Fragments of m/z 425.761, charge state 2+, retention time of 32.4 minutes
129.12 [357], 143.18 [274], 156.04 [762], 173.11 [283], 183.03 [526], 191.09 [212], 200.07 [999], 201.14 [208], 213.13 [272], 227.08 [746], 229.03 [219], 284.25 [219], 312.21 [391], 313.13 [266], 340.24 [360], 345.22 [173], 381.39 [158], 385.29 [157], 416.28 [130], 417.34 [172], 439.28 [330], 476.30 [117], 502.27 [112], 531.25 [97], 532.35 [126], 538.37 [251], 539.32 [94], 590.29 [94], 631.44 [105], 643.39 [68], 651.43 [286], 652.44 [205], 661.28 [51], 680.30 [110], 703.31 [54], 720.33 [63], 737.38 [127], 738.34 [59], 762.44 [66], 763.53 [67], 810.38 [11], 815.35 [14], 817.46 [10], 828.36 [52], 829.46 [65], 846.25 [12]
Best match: KAISYIR, fair
Observed mass: 849.507 Da
Ions assigned:
- b2+, 200.07
- b2-NH3+, 183.03
- y5+, 651.43
- y4+, 538.37
- y4+ iso1, 539.32

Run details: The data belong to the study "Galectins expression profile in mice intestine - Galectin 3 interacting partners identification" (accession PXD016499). Organism of origin: Mus musculus. Sample conditions: strain: C57BL/6; material: jejunum enterocytes. Protein digestion was performed with trypsin. Fragmentation mode: HCD. The fragment scans are low resolution (about ±0.5 m/z).